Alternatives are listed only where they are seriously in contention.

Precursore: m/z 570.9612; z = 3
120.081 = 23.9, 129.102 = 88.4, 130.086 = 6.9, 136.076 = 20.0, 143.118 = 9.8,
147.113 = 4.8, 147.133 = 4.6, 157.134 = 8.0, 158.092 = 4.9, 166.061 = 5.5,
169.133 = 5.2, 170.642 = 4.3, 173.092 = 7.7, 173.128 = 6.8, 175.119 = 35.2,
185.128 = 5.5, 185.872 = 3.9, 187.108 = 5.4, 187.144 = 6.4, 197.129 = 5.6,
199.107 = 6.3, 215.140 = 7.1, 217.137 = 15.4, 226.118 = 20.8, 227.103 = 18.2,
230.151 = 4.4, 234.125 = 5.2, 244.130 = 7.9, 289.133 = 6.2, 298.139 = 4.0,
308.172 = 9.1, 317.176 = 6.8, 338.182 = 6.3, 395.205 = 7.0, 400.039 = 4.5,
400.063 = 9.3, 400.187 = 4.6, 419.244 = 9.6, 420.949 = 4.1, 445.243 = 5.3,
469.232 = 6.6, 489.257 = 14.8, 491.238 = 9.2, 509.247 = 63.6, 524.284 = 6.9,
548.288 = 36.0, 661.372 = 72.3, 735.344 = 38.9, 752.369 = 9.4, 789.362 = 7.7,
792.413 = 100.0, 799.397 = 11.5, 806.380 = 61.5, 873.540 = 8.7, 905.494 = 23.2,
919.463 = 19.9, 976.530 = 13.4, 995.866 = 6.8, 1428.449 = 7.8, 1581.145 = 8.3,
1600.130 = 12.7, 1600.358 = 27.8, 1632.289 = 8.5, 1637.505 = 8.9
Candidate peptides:
* [Carbamidomethyl]-IHSNPEAIMLELMR	more likely than not, 65%
* IH[Carbamidomethyl]SNPEAIMLELMR	less likely, 25%
Protein: Cathepsin B-like cysteine proteinase (cb2, Q95PM1)
Precursor neutral mass: 1709.862 Da
What each peak is under the best match:
m/z 792.413: y6
m/z 661.372: y5
m/z 509.247: b4
m/z 806.380: b7
m/z 735.344: b6
m/z 548.288: y4
m/z 175.119: y1
m/z 905.494: y7
m/z 919.463: b8
m/z 227.103: internal PE
m/z 976.530: y8
m/z 143.118: a1
m/z 419.244: y3
m/z 491.238: b4-H2O
m/z 308.172: b2
m/z 157.134: internal AI-CO
m/z 395.205: b3
m/z 199.107: internal PE-CO
m/z 289.133: y2-NH3
m/z 185.128: internal AI
m/z 158.092: y1-NH3
m/z 298.139: internal PEA

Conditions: Taxon: Schistosoma mansoni. Experimental condition: material: esophageal fragment; time: adult, 45 days after mouse infection. For digestion, trypsin was used.